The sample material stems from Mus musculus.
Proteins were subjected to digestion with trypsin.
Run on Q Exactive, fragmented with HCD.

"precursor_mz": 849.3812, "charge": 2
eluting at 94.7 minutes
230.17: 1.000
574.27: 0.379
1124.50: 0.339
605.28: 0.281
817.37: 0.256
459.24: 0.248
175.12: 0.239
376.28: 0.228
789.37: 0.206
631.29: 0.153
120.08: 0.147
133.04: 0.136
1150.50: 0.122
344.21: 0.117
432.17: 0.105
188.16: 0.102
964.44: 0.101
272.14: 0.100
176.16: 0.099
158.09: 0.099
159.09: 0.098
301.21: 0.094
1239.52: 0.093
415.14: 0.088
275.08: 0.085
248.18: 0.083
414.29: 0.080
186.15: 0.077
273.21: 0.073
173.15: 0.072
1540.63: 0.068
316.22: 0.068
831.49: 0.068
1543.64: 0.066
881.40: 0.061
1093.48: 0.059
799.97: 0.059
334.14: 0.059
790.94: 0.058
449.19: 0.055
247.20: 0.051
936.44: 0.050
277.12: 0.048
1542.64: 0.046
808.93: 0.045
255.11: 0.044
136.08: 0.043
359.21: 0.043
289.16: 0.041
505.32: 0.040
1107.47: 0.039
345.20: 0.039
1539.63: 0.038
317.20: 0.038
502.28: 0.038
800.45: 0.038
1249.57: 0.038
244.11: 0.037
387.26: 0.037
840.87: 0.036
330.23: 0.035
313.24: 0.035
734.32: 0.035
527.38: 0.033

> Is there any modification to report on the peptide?
The answer is yes: a TMT 6/10/11-plex tag on the N-terminus and carbamidomethylation on C10.

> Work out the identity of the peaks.
175.12: y1 +R, 289.16: y2 +N, 449.19: y3 +C(+57.02), 605.28: y5 +GV, 734.32: y6 +E, 881.40: y7 +F, 1124.50: y9 +GW, 1239.52: y10 +D, 344.21: b1 +(+229.16)-N, 459.24: b2 +D, 574.27: b3 +D, 631.29: b4 +G, 817.37: b5 +W, 964.44: b6 +F, 1093.48: b7 +E, 1150.50: b8 +G, 1249.57: b9 +V, 158.09: y1-NH3, 272.14: y2-NH3, 432.17: y3-NH3, 1107.47: y9-NH3, 316.22: a1, 789.37: a5, 936.44: a6, 840.87: parent-NH3++, 244.11: internal GW, 275.08: internal C(+57.02)N, 277.12: internal FE, 334.14: internal FEG, 120.08: immonium F, 133.04: immonium C(cam), 159.09: immonium W, 230.17: cleaved tag

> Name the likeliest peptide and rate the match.
(+229.16)-NDDGWFEGVC(+57.02)NR - confident